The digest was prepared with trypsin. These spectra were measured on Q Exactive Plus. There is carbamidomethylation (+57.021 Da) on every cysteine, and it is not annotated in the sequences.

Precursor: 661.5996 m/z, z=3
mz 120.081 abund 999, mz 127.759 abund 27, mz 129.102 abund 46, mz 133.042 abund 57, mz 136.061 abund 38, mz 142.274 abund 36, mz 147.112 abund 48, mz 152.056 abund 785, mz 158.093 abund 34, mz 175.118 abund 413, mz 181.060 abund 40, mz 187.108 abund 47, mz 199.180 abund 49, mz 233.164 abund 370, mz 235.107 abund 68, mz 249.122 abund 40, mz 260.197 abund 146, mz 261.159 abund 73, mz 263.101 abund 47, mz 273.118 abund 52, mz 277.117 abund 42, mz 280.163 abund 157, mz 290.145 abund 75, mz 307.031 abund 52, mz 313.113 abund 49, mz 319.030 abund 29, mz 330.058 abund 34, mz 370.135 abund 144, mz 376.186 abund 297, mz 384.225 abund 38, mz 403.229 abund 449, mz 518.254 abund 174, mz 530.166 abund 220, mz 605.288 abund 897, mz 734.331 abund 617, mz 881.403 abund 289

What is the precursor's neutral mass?
By the relation M = (m/z − 1.00728) × 3, M is 1981.777 Da.

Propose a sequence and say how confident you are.
LFDVCGS(ph)QDFESDLDR - confident, 99%

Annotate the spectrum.
120.081 -> imm(F), 605.288 -> y5, 734.331 -> y6, 403.229 -> y3, 175.118 -> y1, 233.164 -> a2, 376.186 -> b3, 881.403 -> y7, 518.254 -> y4, 290.145 -> y2, 261.159 -> b2, 235.107 -> int(FD-CO), 133.042 -> imm(C(cam)), 273.118 -> y2-NH3, 263.101 -> int(FD), 277.117 -> int(FE), 249.122 -> int(FE-CO), 158.093 -> y1-NH3